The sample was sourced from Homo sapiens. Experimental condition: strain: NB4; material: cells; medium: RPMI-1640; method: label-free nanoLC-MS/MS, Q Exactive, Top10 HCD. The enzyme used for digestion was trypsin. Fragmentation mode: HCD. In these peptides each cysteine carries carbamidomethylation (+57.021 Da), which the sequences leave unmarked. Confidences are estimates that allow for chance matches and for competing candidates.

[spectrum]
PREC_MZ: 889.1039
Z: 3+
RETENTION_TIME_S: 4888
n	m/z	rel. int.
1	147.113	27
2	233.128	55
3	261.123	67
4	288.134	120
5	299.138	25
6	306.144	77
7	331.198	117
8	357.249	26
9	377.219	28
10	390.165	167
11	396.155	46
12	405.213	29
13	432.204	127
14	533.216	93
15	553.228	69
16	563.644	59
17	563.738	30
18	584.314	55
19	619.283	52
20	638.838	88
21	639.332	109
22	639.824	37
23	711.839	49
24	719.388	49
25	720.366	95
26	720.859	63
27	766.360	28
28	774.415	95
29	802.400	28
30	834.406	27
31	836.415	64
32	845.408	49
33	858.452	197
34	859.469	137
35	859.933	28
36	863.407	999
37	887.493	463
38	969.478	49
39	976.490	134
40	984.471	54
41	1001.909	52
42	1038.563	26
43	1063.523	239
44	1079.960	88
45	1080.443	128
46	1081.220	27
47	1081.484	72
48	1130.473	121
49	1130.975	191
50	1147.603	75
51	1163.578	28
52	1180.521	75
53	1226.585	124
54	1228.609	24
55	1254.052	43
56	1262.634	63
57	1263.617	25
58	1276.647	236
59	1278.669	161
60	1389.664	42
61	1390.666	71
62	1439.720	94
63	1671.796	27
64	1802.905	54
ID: LTSSRTQLPYEYYSLPFCQPSK
Match probability: 99%
Competing matches: none
Molecular formula: C121H181N29O37S
Error: +0.2 ppm
Intensity explained: 61%
Measured neutral mass: 2664.290 Da
Order not fixed by the main ion series: L1-Q7, P9-Y10, C18-Q19, P20-S21
Assignments: 147.113 = y1; 331.198 = y3; 619.283 = y5; 766.360 = y6; 863.407 = y7; 432.204 = y7++; 976.490 = y8; 1063.523 = y9; 1226.585 = y10; 1389.664 = y11; 774.415 = b7; 887.493 = b8; 1147.603 = b10; 1276.647 = b11; 638.838 = b11++; 1439.720 = b12; 720.366 = b12++; 845.408 = b14++; 1802.905 = b15; 711.839 = b12-NH3++; 1671.796 = b14-H2O; 836.415 = b14-H2O++; 233.128 = int PY-CO; 261.123 = int PY; 390.165 = int PYE; 533.216 = int PFCQ; 553.228 = int PYEY; 1390.666 = y11 M+1